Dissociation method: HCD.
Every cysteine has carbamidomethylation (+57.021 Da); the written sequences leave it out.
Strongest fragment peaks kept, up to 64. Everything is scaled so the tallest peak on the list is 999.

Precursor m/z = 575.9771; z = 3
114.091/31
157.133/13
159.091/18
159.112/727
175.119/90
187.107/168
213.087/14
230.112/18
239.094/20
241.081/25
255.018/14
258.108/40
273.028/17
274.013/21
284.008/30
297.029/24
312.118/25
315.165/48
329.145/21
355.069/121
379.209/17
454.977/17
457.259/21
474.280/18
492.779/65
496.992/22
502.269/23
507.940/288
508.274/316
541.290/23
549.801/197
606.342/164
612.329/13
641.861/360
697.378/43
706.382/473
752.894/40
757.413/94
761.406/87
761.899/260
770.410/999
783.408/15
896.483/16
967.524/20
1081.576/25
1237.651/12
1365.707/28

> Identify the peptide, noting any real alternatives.
* SVQEALNARPWWIR: 0.99

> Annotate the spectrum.
175.119: y1; 474.280: y3; 757.413: y5; 379.209: y5^2; 457.259: y6^2; 492.779: y7^2; 549.801: y8^2; 606.342: y9^2; 641.861: y10^2; 706.382: y11^2; 770.410: y12^2; 187.107: b2; 315.165: b3; 896.483: y6-NH3; 967.524: y7-NH3; 1081.576: y8-NH3; 541.290: y8-NH3^2; 697.378: y11-H2O^2; 761.406: y12-H2O^2; 761.899: y12-NH3^2; 159.112: a2; 230.112: internal-QE-CO; 258.108: internal-QE; 329.145: internal-QEA; 159.091: immonium W

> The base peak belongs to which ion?
The annotation at m/z 770.410 is y12^2, which stands for the last 12 residues (QEALNARPWWIR), charge 2+.

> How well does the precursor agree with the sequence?
Against the calculated m/z of 575.9776, the error is -0.9 ppm.